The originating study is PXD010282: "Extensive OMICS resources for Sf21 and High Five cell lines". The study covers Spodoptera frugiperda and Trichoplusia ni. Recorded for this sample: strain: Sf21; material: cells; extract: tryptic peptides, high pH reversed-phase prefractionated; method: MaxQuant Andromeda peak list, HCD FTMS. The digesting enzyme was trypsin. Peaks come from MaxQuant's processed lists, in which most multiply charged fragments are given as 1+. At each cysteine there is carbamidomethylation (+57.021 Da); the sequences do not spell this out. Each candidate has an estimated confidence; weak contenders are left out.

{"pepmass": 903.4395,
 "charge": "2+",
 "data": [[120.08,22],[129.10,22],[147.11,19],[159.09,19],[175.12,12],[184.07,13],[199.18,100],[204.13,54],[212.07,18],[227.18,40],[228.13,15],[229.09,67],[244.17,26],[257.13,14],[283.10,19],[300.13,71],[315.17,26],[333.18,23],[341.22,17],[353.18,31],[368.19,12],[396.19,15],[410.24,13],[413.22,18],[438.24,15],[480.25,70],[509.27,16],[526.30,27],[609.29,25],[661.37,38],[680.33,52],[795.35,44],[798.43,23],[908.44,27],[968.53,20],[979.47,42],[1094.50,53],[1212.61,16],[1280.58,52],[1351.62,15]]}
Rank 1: LINNAWDALDAEFEGK
Match probability: 0.99
Mods: none | Monoisotopic mass: 1804.8632 Da | Mass error: +0.7 ppm | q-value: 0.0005
Peak labels:
147.11: y1
204.13: y2
333.18: y3
480.25: y4
609.29: y5
680.33: y6
795.35: y7
908.44: y8
979.47: y9
1094.50: y10
1280.58: y11
1351.62: y12
227.18: b2
341.22: b3
526.30: b5
129.10: y1-H2O
315.17: y3-H2O
438.24: b4-NH3
509.27: b5-NH3
199.18: a2
228.13: int(IN)
229.09: int(NN)
300.13: int(NNA)
413.22: int(INNA)
120.08: F immonium
159.09: W immonium